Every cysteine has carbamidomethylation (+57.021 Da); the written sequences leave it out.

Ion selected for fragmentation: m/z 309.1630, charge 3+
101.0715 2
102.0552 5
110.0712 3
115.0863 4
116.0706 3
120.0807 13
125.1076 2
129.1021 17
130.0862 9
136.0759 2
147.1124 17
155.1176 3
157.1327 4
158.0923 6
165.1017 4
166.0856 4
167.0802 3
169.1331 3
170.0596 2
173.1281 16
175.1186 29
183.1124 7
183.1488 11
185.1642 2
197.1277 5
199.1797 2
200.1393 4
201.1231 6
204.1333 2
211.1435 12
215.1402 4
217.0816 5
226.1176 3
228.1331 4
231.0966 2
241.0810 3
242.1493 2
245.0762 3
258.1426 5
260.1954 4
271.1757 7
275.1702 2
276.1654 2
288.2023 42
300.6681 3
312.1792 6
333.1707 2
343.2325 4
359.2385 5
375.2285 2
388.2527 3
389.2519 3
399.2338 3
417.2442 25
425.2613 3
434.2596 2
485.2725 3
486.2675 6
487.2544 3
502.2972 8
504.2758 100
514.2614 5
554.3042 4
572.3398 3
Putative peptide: LEEEIHR
Estimated probability: 0.75
Not ruled out: other 0.25
Precursor neutral mass: 924.467 Da
Fragment assignments: 102.0552 = imm(E) | 110.0712 = imm(H) | 158.0923 = y1-NH3+ | 175.1186 = y1+ | 215.1402 = a2+ | 312.1792 = y2+ | 333.1707 = y5-H2O++ | 425.2613 = y3+ | 554.3042 = y4+

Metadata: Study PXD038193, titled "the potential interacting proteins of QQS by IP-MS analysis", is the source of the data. The sample analysed here came from Arabidopsis thaliana. Experimental condition: material: anthers; time: flower stage 12-15; genotype: wild type; extract: anti-FLAG immunoprecipitation. The digestion used trypsin. The mass spectrometer used was LTQ, with HCD as the fragmentation method.